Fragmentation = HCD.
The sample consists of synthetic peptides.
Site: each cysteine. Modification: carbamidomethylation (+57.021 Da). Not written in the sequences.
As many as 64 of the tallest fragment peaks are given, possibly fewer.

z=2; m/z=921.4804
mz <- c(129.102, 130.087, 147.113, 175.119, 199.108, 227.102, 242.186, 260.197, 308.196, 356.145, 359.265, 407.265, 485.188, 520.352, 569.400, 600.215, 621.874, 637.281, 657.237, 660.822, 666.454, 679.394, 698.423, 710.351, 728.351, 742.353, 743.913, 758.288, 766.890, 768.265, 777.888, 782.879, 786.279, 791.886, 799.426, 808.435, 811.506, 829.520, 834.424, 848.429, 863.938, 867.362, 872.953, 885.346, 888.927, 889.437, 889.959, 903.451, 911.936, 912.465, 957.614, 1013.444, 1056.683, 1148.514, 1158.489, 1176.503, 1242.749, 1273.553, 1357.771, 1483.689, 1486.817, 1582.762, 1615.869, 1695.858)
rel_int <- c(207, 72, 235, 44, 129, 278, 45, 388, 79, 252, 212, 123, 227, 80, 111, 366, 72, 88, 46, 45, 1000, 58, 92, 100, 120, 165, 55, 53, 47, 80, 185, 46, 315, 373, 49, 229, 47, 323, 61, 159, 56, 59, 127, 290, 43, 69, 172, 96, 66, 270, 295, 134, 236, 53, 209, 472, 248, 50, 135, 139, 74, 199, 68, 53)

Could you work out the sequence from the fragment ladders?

At charge 2+, a precursor m/z of 921.4804 gives a neutral mass of 1840.946 Da.

From a start of water plus a proton (19.018), the y ions read from the C-terminal end:
y1 147.113: +128.095 = K
y2 260.197: +113.084 = L/I
y3 359.265: +99.068 = V
y5 569.400: +210.135 = perhaps L/I + P (order unknown)
y6 666.454: +97.054 = P
y7 829.520: +163.066 = Y
y8 957.614: +128.094 = K
y9 1056.683: +99.069 = V
y(n) 1242.749: +186.066 = perhaps W, or A + D, or E + G (order unknown)
y(n) 1357.771: +115.022 = D
y(n) 1486.817: +129.046 = E
y(n) 1615.869: +129.052 = E
Whole peptide (MH+) minus the last y ion: 226.08 = perhaps E + P (order unknown)

b ladder as read from the N-terminus, with a proton (1.007) as the base:
b2 227.102: +226.095 = perhaps E + P (order unknown)
b3 356.145: +129.043 = E
b4 485.188: +129.043 = E
b5 600.215: +115.027 = D
b6 657.237: +57.022 = G
b7 786.279: +129.042 = E
b8 885.346: +99.067 = V
b9 1013.444: +128.098 = K
b10 1176.503: +163.059 = Y
b11 1273.553: +97.050 = P
b13 1483.689: +210.136 = perhaps L/I + P (order unknown)
b14 1582.762: +99.073 = V
b15 1695.858: +113.096 = L/I
(MH+ - H2O) less the final b ion: 128.08 = K

Sequence with mass gaps: [gap 226.095]EEDGEVKYP[gap 210.136]VLK. Read L as L or I.

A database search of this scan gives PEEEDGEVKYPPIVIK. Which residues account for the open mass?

The gap of 226.095 is PE, calculated 226.095.
The gap of 210.136 is PI, calculated 210.137.
Calculated mass 1840.946 Da; observed 1840.946 Da.

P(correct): 99%
Annotation:
- y1-H2O, 129.102
- y1-NH3, 130.087
- y1, 147.113
- a2, 199.108
- b2, 227.102
- y2-H2O, 242.186
- y2, 260.197
- int(PPI), 308.196
- b3, 356.145
- y3, 359.265
- int(PPIV), 407.265
- b4, 485.188
- int(PPIVI), 520.352
- y5, 569.400
- b5, 600.215
- y11++, 621.874
- b11++, 637.281
- b6, 657.237
- y6, 666.454
- y12++, 679.394
- b13++, 742.353
- y13++, 743.913
- a7, 758.288
- b7-H2O, 768.265
- b14-H2O++, 782.879
- b7, 786.279
- b14++, 791.886
- y14-H2O++, 799.426
- y14++, 808.435
- y7, 829.520
- b15++, 848.429
- y15++, 872.953
- b8, 885.346
- prec-H2O++, 912.465
- y8, 957.614
- b9, 1013.444
- y9, 1056.683
- a10, 1148.514
- b10-H2O, 1158.489
- b10, 1176.503
- y11, 1242.749
- b11, 1273.553
- y12, 1357.771
- b13, 1483.689
- y13, 1486.817
- b14, 1582.762
- y14, 1615.869
- b15, 1695.858